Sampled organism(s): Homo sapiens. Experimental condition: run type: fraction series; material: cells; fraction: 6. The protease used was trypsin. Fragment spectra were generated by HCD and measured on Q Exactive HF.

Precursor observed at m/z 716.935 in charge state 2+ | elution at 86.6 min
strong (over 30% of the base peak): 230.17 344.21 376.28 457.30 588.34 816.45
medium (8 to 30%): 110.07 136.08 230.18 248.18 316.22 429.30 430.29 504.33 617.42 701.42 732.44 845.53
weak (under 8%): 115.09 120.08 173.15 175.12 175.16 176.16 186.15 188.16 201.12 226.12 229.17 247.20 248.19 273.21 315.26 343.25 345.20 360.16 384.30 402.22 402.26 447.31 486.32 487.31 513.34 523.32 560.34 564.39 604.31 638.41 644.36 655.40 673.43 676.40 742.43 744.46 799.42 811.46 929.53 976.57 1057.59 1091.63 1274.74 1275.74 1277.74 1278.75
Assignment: [+229.1629]-NLMIDIQK[+229.1629]
Estimated probability: 0.99
PTMs: a TMT 6/10/11-plex tag on the N-terminus and a TMT 6/10/11-plex tag on K8
Monoisotopic mass: 1431.8525 Da
Organism: Homo sapiens
Measured neutral mass: 1431.855 Da
Order not fixed by the main ion series: none
Assigned peaks: whole tag (230.17), b5 (816.45), b1 (344.21), b2 (457.30), b3 (588.34), y1 (376.28), y3 (617.42), y2 (504.33), y4 (732.44), a2 (429.30), a1 (316.22), y5 (845.53), b4 (701.42), b6 (929.53), y6 (976.57), y2-NH3 (487.31), a3 (560.34), a4 (673.43), b7 (1057.59), y2-H2O (486.32), b5-NH3 (799.42), int MID (360.16)